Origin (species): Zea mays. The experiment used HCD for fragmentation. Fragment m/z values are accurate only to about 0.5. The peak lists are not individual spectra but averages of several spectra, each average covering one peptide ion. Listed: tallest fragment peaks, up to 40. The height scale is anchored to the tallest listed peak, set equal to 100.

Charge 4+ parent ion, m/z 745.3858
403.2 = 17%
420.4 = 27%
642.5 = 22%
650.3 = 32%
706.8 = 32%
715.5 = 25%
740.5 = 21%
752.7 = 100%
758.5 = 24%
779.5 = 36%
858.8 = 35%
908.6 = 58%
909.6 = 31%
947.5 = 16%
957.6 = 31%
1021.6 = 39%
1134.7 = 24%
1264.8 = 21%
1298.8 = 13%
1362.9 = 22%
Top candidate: AVLHIHSVVEEC[Carbamidomethyl]EIVELIEEIDM[Oxidation]KK
Chance of being right: 0.90
Chemical formula: C130H216N32O43S2
Cleavages seen: 10 of 24
Residues whose order the peaks leave open: A1-S7, V8-E10, E11-E13, I21-K25
Annotated peaks: [(403.2, "b4-H2O"), (420.4, "b8-H2O++"), (650.3, "y5"), (740.5, "b7-H2O"), (752.7, "b13++"), (758.5, "b7"), (779.5, "y6"), (858.8, "b15++"), (908.6, "y7"), (909.6, "y7 M+1"), (947.5, "y15++"), (1021.6, "y8"), (1134.7, "y9"), (1362.9, "y11")]